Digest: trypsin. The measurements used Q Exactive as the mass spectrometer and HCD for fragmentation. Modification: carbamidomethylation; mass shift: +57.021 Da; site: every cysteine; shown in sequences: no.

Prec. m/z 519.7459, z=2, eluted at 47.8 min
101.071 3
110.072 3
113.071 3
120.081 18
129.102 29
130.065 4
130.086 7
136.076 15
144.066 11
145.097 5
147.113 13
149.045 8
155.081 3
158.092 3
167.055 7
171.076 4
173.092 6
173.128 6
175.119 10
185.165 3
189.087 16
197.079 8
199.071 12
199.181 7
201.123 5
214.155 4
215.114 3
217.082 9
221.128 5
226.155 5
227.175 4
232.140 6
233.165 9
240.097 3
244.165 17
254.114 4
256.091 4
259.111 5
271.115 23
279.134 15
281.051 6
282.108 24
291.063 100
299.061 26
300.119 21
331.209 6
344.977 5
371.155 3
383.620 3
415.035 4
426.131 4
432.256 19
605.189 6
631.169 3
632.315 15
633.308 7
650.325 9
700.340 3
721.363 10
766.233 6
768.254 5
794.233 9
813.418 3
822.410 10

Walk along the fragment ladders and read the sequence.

A precursor at m/z 519.7459 with charge 2+ means a neutral mass of 1037.477 Da.

y ions in order from the C-terminus, measured from water plus a proton (19.018):
y1 175.119: +156.101 = R
y2 232.140: +57.021 = G
y3 331.209: +99.069 = V
y4 432.256: +101.047 = T
y(n) 650.325: +218.069 = a gap that fits A + M(+15.99), or M + S (order open)
y(n) 721.363: +71.038 = A
y(n) 822.410: +101.047 = T
End of the y ladder to MH+: 216.07 = a gap that fits D + T, or E + S (order open)

Putting the steps together: [216.07 Da]TA[218.069 Da]TVGR. This is not a full sequence.

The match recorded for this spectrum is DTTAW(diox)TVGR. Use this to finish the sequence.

- DT: calculated 216.075, observed 216.07
- W(diox): calculated 218.069, observed 218.069
Peptide mass: 1037.478 Da (calculated).

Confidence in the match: 0.90
Matched peaks: 158.09 y1-NH3, 175.12 y1, 189.09 a2, 199.07 b2-H2O, 215.11 y2-NH3, 217.08 b2, 232.14 y2, 300.12 b3-H2O, 331.21 y3, 371.16 b4-H2O, 432.26 y4, 632.32 y5-H2O, 650.33 y5, 721.36 y6, 822.41 y7